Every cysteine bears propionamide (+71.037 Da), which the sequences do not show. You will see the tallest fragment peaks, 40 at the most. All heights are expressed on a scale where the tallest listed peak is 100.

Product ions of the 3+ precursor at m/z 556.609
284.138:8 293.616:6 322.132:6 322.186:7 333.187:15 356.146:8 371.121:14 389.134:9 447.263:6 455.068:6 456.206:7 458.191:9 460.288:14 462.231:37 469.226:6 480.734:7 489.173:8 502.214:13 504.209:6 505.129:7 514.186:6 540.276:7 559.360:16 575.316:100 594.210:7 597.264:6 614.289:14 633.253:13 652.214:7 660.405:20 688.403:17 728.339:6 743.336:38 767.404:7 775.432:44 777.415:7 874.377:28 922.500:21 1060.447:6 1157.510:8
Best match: LMDGSEIFSLLESAR
Est. probability: 0.90
Elemental formula: C72H118N18O25S | Calculated mass: 1666.8236 Da | Intensity explained: 45% | Backbone bonds with an ion: 8 of 14 | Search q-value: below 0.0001 | From protein: Band 4.1-like protein 3 (EPB41L3, Q9Y2J2) | Position in protein: 792-806 | Species: Homo sapiens | Stretches of unproven order: L1-S5, S13-R15
Peak assignments:
333.187  y3
462.231  y4
504.209  b5
575.316  y5
633.253  b6
688.403  y6
728.339  b7-18
775.432  y7
922.500  y8

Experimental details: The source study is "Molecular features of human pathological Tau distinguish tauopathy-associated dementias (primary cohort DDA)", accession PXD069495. Material from Homo sapiens was analysed. Sample conditions: material: cerebral cortex; clinical group: chronic traumatic encephalopathy; extract: sarkosyl-insoluble fraction. Proteins were subjected to digestion with trypsin. Analysis was carried out on timsTOF Pro.